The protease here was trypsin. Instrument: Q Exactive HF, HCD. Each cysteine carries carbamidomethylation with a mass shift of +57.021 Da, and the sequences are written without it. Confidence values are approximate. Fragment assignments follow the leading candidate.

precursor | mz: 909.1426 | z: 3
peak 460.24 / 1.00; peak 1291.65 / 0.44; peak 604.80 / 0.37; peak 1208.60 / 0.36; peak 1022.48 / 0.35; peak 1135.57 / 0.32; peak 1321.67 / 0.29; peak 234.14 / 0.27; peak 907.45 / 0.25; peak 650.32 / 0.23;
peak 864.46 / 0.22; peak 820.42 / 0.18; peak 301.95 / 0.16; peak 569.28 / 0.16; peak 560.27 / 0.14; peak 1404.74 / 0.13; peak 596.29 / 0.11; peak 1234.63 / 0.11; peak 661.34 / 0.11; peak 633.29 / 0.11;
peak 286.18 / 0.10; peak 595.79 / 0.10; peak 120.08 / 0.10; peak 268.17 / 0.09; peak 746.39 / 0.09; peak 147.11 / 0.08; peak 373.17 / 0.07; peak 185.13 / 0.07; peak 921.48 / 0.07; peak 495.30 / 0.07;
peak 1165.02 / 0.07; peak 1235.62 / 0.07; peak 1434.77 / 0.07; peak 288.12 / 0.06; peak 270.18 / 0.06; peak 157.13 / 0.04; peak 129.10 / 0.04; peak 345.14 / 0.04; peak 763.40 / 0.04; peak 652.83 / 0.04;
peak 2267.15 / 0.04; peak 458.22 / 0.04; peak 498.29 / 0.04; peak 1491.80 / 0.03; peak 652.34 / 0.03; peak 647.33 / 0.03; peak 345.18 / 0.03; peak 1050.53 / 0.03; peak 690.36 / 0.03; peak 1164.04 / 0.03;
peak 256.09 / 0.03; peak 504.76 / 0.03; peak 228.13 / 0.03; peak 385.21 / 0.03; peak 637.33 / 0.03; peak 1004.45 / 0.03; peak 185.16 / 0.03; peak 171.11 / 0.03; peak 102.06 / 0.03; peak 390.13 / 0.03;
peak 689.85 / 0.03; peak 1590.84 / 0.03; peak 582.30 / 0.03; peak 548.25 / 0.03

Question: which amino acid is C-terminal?
That is lysine (K).

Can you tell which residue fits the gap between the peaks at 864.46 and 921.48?
The observed gap, 57.02, agrees with the residue mass of glycine (G), 57.02.

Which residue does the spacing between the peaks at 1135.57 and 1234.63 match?
The match is valine (V): gap 99.06, residue mass 99.07.

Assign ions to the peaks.
y1 147.11, y2 234.14, y4 460.24, y5 650.32, y6 763.40, y7 820.42, y8 907.45, y9 1022.48, y10 1135.57, y11 1234.63, y12 1291.65, y13 1404.74, b2 171.11, b6 637.33, b8 864.46, b9 921.48, b10++ 504.76, b11++ 569.28, b12 1208.60, b12++ 604.80, b13 1321.67, b13++ 661.34, b14 1434.77, b15 1491.80, b15++ 746.39, b16 1590.84, y1-H2O 129.10, y3-H2O 345.18, y5-NH3 633.29, b11-H2O++ 560.27, b12-H2O++ 595.79, b12-NH3++ 596.29, b13-H2O++ 652.34, b13-NH3++ 652.83, internal-AI-CO 157.13, internal-AI 185.13, internal-NL 228.13, internal-IGV 270.18, internal-SEA 288.12, internal-GSEA 345.14, internal-IDSG 373.17, internal-GVID 385.21, imm. E 102.06

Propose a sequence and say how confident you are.
GLLHDTNLGSEAIIGVIDSGIW(kyn)PESK
Confidence in the match: fairly high